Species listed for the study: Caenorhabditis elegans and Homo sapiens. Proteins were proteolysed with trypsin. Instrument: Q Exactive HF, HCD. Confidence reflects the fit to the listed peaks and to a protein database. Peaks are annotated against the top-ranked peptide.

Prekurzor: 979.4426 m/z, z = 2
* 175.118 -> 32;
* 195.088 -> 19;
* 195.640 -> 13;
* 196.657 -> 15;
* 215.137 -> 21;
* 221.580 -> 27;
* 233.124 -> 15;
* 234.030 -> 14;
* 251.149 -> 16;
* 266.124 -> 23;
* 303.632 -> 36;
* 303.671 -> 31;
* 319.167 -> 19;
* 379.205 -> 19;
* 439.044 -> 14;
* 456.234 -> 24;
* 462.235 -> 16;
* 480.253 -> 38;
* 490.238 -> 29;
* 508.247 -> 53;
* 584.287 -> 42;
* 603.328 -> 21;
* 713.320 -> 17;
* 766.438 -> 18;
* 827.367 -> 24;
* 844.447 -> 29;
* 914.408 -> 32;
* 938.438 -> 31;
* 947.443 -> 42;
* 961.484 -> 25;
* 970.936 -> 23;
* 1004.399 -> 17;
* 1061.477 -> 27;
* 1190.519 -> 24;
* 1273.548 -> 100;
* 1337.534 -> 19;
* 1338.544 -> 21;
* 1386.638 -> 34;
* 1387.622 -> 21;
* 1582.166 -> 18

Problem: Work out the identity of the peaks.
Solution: 175.118 -> y1 +R, 319.167 -> y3 +GS, 456.234 -> y4 +H, 584.287 -> y5 +Q, 827.367 -> y7 +QD, 914.408 -> y8 +S, 1061.477 -> y9 +F, 1190.519 -> y10 +E, 1337.534 -> y11 +M[Oxidation], 508.247 -> b5, 1273.548 -> y11-CH4SO, 1386.638 -> y12-CH4SO, 490.238 -> b5-H2O, 603.328 -> b6-H2O, 215.137 -> a2, 480.253 -> a5, 947.443 -> precursor-CH4SO^2, 970.936 -> precursor-NH3^2, 266.124 -> AGH internal, 379.205 -> IAGH internal, 1338.544 -> y11 13C

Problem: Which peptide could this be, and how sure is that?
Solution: EIAGHIM[Oxidation]EFSQDQHGSR [0.99]

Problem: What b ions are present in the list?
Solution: b5.